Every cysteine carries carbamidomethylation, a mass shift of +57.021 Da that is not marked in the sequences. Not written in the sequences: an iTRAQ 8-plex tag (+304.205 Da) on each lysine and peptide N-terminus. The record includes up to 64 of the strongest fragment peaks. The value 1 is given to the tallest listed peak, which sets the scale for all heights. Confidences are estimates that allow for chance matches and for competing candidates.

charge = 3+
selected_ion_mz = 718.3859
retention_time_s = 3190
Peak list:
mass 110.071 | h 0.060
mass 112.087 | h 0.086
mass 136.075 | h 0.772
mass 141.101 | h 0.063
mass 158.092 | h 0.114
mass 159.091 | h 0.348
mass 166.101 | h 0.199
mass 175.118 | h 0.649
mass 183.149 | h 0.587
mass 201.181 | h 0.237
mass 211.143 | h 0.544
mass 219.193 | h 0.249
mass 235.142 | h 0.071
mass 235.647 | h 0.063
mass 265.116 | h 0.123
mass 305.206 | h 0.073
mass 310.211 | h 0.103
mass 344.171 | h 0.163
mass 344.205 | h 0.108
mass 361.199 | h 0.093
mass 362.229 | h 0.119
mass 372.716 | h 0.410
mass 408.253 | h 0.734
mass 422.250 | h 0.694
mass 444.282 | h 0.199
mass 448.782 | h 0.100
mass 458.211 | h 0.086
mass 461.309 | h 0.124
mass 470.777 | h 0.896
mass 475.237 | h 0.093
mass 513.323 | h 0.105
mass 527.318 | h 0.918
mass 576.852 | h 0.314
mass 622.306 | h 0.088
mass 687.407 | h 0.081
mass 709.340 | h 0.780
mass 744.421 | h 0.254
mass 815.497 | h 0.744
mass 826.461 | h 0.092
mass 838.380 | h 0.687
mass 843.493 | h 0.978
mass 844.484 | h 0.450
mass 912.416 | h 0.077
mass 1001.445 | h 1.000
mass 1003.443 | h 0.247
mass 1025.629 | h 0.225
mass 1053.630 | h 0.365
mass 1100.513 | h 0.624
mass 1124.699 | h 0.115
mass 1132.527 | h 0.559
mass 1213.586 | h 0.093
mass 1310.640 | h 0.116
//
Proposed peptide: RPEGVPLVYESFNWR
Match probability: 99%
PTMs: only the fixed ones
Formula: C93[13C]7H149N26[15N]O26
Error: -0.6 ppm
Share of listed intensity explained: 77%
Bonds covered: 13 of 14
Protein match: phosphoenolpyruvate carboxykinase (GTP) (A0A499PP01)
Interpreted peaks:
| m/z | ion |
|---|---|
| 175.12 | y1 |
| 361.20 | y2 |
| 475.24 | y3 |
| 622.31 | y4 |
| 709.34 | y5 |
| 838.38 | y6 |
| 1001.45 | y7 |
| 1100.51 | y8 |
| 1213.59 | y9 |
| 1310.64 | y10 |
| 461.31 | b1 |
| 687.41 | b3 |
| 344.21 | b3^2 |
| 744.42 | b4 |
| 372.72 | b4^2 |
| 843.49 | b5 |
| 422.25 | b5^2 |
| 470.78 | b6^2 |
| 1053.63 | b7 |
| 527.32 | b7^2 |
| 576.85 | b8^2 |
| 158.09 | y1-NH3 |
| 344.17 | y2-NH3 |
| 458.21 | y3-NH3 |
| 826.46 | b5-NH3 |
| 815.50 | a5 |
| 1025.63 | a7 |
| 183.15 | int. PL-CO |
| 211.14 | int. PL |
| 310.21 | int. VPL |
| 112.09 | immonium R-NH3 |
| 136.08 | immonium Y |
| 159.09 | immonium W |

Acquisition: Proteolytic enzyme: trypsin. Note that the instrument was Q Exactive.